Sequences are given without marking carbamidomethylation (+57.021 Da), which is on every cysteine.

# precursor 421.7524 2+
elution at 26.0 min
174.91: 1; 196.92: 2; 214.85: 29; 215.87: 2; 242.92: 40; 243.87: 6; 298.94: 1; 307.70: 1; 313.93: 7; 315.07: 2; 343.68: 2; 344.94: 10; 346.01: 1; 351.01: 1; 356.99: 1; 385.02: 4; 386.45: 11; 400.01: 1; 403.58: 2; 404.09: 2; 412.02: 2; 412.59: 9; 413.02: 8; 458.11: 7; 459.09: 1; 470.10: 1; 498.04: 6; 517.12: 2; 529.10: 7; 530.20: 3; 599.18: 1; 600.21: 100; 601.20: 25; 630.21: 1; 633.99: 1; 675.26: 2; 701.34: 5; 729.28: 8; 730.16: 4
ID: IEAAITPK
Confidence: fairly high
Competing matches: LEAAITPK [very low]
Mods: none | Formula: C38H67N9O12 | Intensity explained: 81% | Bonds covered: 6 of 7 | Measured neutral mass: 841.490 Da
Annotation, taking the likeliest candidate: 600.21 y(6), 242.92 b(2), 214.85 a(2), 601.20 y(6) iso1, 344.94 y(3), 412.59 precursor-H2O 2+, 729.28 y(7), 313.93 b(3), 529.10 y(5), 458.11 y(4), 498.04 b(5), 385.02 b(4), 730.16 y(7) iso1, 530.20 y(5) iso1, 599.18 b(6), 459.09 y(4) iso1

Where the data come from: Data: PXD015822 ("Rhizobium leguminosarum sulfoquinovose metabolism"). Sample organism: Rhizobium cf. leguminosarum. Proteins were subjected to digestion with trypsin. The measurements used LTQ Orbitrap Elite as the mass spectrometer and CID for fragmentation. Fragment tolerance: 0.5 m/z.